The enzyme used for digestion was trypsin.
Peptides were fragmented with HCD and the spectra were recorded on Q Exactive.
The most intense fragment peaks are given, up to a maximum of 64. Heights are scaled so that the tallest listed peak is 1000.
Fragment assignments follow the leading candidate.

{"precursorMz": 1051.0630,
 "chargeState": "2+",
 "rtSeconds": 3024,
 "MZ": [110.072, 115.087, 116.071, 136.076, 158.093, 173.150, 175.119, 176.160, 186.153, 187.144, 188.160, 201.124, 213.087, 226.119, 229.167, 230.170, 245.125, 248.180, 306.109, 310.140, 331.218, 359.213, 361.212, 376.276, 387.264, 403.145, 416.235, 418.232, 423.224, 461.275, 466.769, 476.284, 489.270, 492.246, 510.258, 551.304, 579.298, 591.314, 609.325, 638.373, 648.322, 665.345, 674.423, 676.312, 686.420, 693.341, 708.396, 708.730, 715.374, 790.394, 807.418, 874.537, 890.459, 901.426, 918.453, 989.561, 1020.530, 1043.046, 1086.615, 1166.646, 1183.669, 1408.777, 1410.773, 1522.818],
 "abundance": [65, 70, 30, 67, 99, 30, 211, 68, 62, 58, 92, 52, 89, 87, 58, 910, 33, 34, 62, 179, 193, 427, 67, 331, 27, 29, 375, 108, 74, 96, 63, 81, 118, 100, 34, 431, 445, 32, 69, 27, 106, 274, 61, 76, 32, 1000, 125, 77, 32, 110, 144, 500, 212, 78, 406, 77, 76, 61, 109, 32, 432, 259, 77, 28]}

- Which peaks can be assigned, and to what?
  693.341 is b4+, 230.170 is whole tag, 874.537 is y8+, 579.298 is b3+, 1183.669 is y11+, 551.304 is a3+, 359.213 is b1+, 918.453 is b6+, 416.235 is b2+, 665.345 is a4+, 1408.777 is y13+, 890.459 is a6+, 175.119 is y1+, 331.218 is a1+, 310.140 is int(PPD), 790.394 is b5+, 1086.615 is y10+, 158.093 is y1-NH3+, 213.087 is int(PD), 226.119 is int(PQ), 476.284 is y4+, 901.426 is b6-NH3+, 989.561 is y9+, 676.312 is b4-NH3+, 423.224 is int(PPDL), 609.325 is int(PPDLSV), 136.076 is imm. Y, 674.423 is y6+, 201.124 is int(LS), 510.258 is int(PPDLS), 245.125 is y2-NH3+, 1166.646 is y11-NH3+, 1522.818 is y14+

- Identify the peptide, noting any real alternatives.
  [+229.1629]-EGYNPQPPDLSVVTLSR [0.99]

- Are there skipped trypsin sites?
  None were missed.

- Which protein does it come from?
  Ryanodine receptor 1 (Ryr1, E9PZQ0), residues 2854 to 2870.

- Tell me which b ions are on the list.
  b1, b2, b3, b4, b5 and b6.